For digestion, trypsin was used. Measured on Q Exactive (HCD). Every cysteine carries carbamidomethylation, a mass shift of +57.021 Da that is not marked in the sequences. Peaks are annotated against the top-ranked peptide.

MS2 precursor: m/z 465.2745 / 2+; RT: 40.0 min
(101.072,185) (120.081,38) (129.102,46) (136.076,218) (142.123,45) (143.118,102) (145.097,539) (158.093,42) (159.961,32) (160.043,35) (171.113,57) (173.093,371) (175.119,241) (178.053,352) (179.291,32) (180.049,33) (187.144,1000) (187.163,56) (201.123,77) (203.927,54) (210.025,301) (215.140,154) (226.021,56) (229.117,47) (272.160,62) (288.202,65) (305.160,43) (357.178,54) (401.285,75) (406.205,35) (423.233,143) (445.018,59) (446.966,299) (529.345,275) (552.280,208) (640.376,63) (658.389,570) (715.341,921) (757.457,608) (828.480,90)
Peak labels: [(175.119, "y1"), (288.202, "y2"), (401.285, "y3"), (529.345, "y4"), (658.389, "y5"), (757.457, "y6"), (173.093, "b2"), (272.160, "b3"), (158.093, "y1-NH3"), (640.376, "y5-H2O"), (145.097, "a2"), (357.178, "internal VEQ"), (101.072, "immonium Q")]
Candidates:
- TAVEQILR (confidence 99%)
Modifications: none
Calculated monoisotopic mass: 928.5342 Da
Precursor error: +0.3 ppm
Bond coverage: 6 of 7
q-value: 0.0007
Precursor neutral mass: 928.534 Da